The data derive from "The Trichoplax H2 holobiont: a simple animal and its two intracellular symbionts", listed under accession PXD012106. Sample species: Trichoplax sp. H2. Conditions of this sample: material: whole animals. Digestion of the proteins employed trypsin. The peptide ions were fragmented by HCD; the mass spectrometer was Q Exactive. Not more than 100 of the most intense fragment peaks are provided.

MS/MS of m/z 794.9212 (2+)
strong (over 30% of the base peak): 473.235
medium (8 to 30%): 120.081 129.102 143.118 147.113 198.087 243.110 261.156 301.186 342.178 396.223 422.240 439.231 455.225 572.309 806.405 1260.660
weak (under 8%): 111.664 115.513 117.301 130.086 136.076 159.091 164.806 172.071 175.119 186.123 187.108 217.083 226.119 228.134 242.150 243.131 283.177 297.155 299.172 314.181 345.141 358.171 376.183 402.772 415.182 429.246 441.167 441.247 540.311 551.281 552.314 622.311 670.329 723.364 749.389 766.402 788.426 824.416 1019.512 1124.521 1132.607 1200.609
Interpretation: GTGIGALNVYAVPN[Deamidated]GGK
P(correct): 99%
Also possible: none
PTMs: deamidation on N14
Precursor mass error: +1.4 ppm
Matched intensity: 54%
Cleavages seen: 10 of 16
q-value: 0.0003
Precursor neutral mass: 1587.828 Da
Peak labels:
147.113,y1
261.156,y3
376.183,y4
473.235,y5
572.309,y6
806.405,y8
1019.512,y10
1132.607,y11
1260.660,y13
766.402,y16 2+
129.102,y1-H2O
130.086,y1-NH3
186.123,y2-H2O
187.108,y2-NH3
358.171,y4-H2O
198.087,b3-H2O
439.231,b6-H2O
552.314,b7-H2O
228.134,int. LN
242.150,int. IGA
299.172,int. ALN
136.076,imm(Y)